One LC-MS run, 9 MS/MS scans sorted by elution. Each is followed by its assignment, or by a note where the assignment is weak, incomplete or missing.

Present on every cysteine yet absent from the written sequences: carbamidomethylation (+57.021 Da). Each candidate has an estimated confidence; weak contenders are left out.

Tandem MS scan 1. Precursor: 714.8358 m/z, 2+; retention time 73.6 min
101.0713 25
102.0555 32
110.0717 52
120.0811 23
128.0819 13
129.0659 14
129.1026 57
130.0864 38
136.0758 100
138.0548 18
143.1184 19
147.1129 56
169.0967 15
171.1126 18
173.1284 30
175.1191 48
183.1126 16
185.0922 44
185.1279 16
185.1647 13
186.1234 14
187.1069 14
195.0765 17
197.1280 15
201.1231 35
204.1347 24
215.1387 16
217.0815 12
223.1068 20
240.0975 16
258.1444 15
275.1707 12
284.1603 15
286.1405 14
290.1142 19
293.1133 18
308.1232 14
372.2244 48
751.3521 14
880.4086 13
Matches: {"YSGLQEGEFAAEK": "75%", "none of these": "25%"}
Precursor neutral mass: 1427.657 Da
Fragment assignments: 147.1129: y1, 751.3521: y7, 880.4086: y8, 308.1232: b3, 129.1026: y1-H2O, 130.0864: y1-NH3, 258.1444: y2-H2O, 290.1142: b3-H2O, 223.1068: a2, 101.0713: immonium Q, 102.0555: immonium E, 120.0811: immonium F, 136.0758: immonium Y

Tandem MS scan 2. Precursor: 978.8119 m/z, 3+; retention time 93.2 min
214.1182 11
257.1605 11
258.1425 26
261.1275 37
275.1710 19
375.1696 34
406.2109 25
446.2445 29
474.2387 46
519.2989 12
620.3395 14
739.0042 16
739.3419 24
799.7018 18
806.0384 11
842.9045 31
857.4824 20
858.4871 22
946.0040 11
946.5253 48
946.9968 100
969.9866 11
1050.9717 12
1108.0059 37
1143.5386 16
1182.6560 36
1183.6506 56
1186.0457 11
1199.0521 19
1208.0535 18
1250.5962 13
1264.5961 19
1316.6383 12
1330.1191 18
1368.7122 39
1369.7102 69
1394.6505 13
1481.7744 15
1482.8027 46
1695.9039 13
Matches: {"RDEELQHQLTRYDEESANVTLMQK picked at isotope +1": "90%"}
Elemental formula: C122H197N37O45S
Cleavages seen: 8 of 23
Precursor neutral mass: 2933.414 Da (M+1 peak)
Fragment assignments: 275.1710: y2, 406.2109: y3, 519.2989: y4, 620.3395: y5, 1250.5962: b10, 842.9045: b13²⁺, 1050.9717: b17²⁺, 1108.0059: b18²⁺, 1208.0535: b20²⁺, 1264.5961: b21²⁺, 1330.1191: b22²⁺, 257.1605: y2-H2O, 258.1425: y2-NH3, 1199.0521: b20-H2O²⁺, 474.2387: internal TLMQ

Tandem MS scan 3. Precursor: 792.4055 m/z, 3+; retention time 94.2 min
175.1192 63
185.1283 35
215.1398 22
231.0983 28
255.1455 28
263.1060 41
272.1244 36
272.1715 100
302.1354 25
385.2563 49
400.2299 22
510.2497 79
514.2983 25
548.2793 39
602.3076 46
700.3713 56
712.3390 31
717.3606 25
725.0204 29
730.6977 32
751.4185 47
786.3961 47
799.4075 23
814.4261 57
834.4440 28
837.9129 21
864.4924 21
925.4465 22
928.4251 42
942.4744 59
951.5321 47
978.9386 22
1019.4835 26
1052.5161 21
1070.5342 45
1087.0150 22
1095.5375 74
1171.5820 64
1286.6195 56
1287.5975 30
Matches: {"LAPTRPDLSHDTQQNWEIPR picked at isotope +1": "99%"}
Elemental formula: C103H160N32O33
Cleavages seen: 14 of 19
Precursor neutral mass: 2374.195 Da (M+1 peak)
Fragment assignments: 175.1192: y1, 272.1715: y2, 385.2563: y3, 514.2983: y4, 700.3713: y5, 814.4261: y6, 942.4744: y7, 1070.5342: y8, 1171.5820: y9, 1286.6195: y10, 712.3390: y11²⁺, 1095.5375: y18²⁺, 730.6977: y18³⁺, 185.1283: b2, 751.4185: b7, 864.4924: b8, 951.5321: b9, 602.3076: b11²⁺, 837.9129: b15²⁺, 255.1455: y2-NH3, 925.4465: y7-NH3, 1052.5161: y8-H2O, 1087.0150: y18-NH3²⁺, 786.3961: parent-NH3³⁺

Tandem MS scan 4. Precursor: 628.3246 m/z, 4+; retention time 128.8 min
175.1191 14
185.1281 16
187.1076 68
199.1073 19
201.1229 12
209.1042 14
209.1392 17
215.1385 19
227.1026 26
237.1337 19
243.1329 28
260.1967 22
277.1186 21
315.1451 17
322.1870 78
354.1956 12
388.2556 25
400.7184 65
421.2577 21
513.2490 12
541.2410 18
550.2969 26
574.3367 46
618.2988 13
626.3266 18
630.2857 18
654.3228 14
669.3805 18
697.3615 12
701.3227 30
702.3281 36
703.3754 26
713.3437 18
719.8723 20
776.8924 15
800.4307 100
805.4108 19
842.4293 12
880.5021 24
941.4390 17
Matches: {"LAHVEFEDVRIENGTPEWGALK": "99%"}
Elemental formula: C113H172N30O35
Cleavages seen: 14 of 21
Precursor neutral mass: 2509.269 Da
Fragment assignments: 260.1967: y2, 388.2556: y4, 574.3367: y5, 703.3754: y6, 800.4307: y7, 400.7184: y7²⁺, 654.3228: y17³⁺, 185.1281: b2, 322.1870: b3, 421.2577: b4, 550.2969: b5, 697.3615: b6, 941.4390: b8, 719.8723: b12²⁺, 776.8924: b13²⁺, 805.4108: b14²⁺, 199.1073: internal TP, 209.1042: internal AH, 209.1392: internal HV-CO, 215.1385: internal IE-CO, 227.1026: internal PE, 237.1337: internal HV, 243.1329: internal IE, 277.1186: internal EF, 315.1451: internal WGA, 513.2490: internal HVEF, 541.2410: internal PEWGA

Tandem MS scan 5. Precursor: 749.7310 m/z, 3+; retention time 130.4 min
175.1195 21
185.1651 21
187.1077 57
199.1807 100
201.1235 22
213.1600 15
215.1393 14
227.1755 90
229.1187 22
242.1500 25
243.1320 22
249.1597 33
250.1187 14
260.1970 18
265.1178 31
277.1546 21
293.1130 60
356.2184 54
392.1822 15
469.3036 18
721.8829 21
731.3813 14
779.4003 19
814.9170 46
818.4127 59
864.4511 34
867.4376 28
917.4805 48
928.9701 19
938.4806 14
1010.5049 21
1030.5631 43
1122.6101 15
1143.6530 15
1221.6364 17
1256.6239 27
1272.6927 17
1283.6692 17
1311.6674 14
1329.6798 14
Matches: {"ILYEVADLNEQIRADENLK picked at isotope +1": "90%"}
Elemental formula: C98H160N26O34
Cleavages seen: 8 of 18
Precursor neutral mass: 2246.171 Da (M+1 peak)
Fragment assignments: 260.1970: y2, 1329.6798: y11, 721.8829: y12²⁺, 779.4003: y13²⁺, 814.9170: y14²⁺, 864.4511: y15²⁺, 928.9701: y16²⁺, 1010.5049: y17²⁺, 227.1755: b2, 1311.6674: y11-H2O, 199.1807: a2, 392.1822: internal YEV

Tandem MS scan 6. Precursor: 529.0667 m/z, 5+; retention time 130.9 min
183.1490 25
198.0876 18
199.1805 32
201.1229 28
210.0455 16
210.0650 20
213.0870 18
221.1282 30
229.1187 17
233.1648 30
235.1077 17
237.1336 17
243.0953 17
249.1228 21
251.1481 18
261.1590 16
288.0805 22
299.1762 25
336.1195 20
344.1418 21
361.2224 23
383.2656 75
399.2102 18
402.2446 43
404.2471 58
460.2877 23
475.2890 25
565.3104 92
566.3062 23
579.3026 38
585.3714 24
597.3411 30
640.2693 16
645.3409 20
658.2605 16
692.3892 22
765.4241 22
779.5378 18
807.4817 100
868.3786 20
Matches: {"FTVN[Deamidated]LHTNTADFSGNDVPLHVSVR": "30%", "FTVNLHTN[Deamidated]TADFSGNDVPLHVSVR": "25%", "FTVNLHTNTADFSGN[Deamidated]DVPLHVSVR": "20%", "none of these": "25%"}
Precursor neutral mass: 2640.297 Da
Fragment assignments under the best match: 361.2224: y3, 460.2877: y4, 597.3411: y5, 299.1762: y5²⁺, 807.4817: y7, 404.2471: y7²⁺, 249.1228: b2, 868.3786: b16²⁺, 221.1282: a2

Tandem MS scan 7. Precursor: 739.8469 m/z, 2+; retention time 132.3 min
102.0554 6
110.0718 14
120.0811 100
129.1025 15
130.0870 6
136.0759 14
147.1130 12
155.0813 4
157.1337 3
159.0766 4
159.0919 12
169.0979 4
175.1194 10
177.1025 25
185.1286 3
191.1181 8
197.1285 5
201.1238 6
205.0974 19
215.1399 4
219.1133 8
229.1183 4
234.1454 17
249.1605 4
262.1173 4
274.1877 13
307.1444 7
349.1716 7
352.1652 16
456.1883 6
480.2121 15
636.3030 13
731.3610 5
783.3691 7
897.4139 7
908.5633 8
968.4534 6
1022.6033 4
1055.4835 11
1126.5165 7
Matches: {"GFFASANFGVMDSK picked at isotope +1": "99%"}
Elemental formula: C67H96N16O20S
Cleavages seen: 11 of 13
Precursor neutral mass: 1477.679 Da (M+1 peak)
Fragment assignments: 147.1130: y1, 234.1454: y2, 349.1716: y3, 480.2121: y4, 636.3030: y6, 783.3691: y7, 897.4139: y8, 968.4534: y9, 1055.4835: y10, 1126.5165: y11, 205.0974: b2, 352.1652: b3, 129.1025: y1-H2O, 130.0870: y1-NH3, 177.1025: a2, 159.0766: internal AS, 191.1181: internal FA-CO, 219.1133: internal FA, 262.1173: internal NF, 120.0811: immonium F

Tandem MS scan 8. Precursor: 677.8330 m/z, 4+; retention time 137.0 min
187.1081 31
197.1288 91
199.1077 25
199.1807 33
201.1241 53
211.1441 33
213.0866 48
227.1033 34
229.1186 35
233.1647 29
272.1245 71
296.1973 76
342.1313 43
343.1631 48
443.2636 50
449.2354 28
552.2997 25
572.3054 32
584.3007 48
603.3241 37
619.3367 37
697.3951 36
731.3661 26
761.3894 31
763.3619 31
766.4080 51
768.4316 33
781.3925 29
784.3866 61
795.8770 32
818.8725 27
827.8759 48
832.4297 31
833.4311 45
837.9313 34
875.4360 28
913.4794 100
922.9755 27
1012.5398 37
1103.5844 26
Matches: {"GLPVVFPDEVEENDPTHAGTPM[Oxidation]LAR picked at isotope +1": "80%", "GLPVVFPDEVEENDPTHAGTP[Oxidation]MLAR picked at isotope +1": "10%"}
Precursor neutral mass: 2707.303 Da (M+1 peak)
Fragment assignments under the best match: 603.3241: y5, 761.3894: y7, 832.4297: y8, 584.3007: y11²⁺, 763.3619: y14²⁺, 827.8759: y15²⁺, 697.3951: y7-CH4SO, 768.4316: y8-CH4SO, 1103.5844: y11-CH4SO, 552.2997: y11-CH4SO²⁺, 795.8770: y15-CH4SO²⁺, 818.8725: y15-H2O²⁺, 833.4311: y8 iso1

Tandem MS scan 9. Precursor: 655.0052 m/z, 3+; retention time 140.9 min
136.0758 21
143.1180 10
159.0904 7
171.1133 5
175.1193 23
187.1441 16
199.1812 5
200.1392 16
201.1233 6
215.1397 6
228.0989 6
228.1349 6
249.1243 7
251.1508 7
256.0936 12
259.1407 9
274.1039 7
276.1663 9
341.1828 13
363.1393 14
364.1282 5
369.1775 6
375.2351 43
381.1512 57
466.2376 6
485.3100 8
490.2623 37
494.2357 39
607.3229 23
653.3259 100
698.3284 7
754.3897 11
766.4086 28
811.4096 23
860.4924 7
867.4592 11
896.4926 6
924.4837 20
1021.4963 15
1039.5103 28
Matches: {"NEHILFGLN[Deamidated]GTIYDVTR": "98%"}
Elemental formula: C88H135N23O28
Cleavages seen: 12 of 16
Precursor neutral mass: 1961.994 Da
Fragment assignments: 175.1193: y1, 276.1663: y2, 375.2351: y3, 490.2623: y4, 653.3259: y5, 766.4086: y6, 867.4592: y7, 381.1512: b3, 494.2357: b4, 607.3229: b5, 754.3897: b6, 811.4096: b7, 259.1407: y2-NH3, 363.1393: b3-H2O, 364.1282: b3-NH3, 466.2376: a4, 143.1180: internal GL-CO, 171.1133: internal GL, 187.1441: internal TI-CO, 201.1233: internal VT, 215.1397: internal TI, 251.1508: internal HI, 256.0936: internal N[Deamidated]GT-H2O, 274.1039: internal N[Deamidated]GT, 136.0758: immonium Y

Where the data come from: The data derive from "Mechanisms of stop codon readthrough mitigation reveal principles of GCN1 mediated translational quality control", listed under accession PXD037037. The study covers Caenorhabditis elegans and Homo sapiens. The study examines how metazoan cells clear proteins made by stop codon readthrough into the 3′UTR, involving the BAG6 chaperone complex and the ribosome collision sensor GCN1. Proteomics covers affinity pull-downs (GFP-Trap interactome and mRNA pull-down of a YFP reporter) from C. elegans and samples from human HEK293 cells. The peptides result from digestion with trypsin. Note that the data were acquired on Q Exactive HF with HCD fragmentation.